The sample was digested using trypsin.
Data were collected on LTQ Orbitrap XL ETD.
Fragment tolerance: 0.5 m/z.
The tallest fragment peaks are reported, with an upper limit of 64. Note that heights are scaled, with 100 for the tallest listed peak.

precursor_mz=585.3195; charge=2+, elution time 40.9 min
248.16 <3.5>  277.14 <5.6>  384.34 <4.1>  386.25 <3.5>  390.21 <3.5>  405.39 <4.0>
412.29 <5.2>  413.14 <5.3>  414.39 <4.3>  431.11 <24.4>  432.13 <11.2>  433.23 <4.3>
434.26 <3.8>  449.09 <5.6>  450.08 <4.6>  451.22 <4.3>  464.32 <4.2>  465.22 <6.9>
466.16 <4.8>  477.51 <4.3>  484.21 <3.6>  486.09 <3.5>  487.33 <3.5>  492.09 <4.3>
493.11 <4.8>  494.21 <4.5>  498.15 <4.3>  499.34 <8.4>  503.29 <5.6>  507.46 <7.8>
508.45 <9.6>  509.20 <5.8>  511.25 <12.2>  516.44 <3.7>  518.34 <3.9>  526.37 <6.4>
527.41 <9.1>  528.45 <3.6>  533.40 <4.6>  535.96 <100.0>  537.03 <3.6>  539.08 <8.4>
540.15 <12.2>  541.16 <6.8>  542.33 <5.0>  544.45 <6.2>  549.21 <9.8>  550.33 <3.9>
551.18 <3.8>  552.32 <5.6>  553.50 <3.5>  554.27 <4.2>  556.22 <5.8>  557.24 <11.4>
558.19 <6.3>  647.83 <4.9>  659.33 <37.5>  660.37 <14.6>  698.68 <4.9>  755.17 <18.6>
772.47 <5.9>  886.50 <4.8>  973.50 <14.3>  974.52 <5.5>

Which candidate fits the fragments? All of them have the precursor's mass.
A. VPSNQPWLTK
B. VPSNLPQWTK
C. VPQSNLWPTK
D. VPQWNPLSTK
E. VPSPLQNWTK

The peptide is VPSNLPQWTK (B). Ion types: b and y; matched: 8 for A, 10 for B, 6 for C, 6 for D and 7 for E.

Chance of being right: 99%
Interpreted peaks: [(248.16, "y2"), (659.33, "y5"), (772.47, "y6"), (886.50, "y7"), (973.50, "y8"), (535.96, "y9^2+"), (511.25, "b5"), (660.37, "y5 M+1"), (974.52, "y8 M+1")]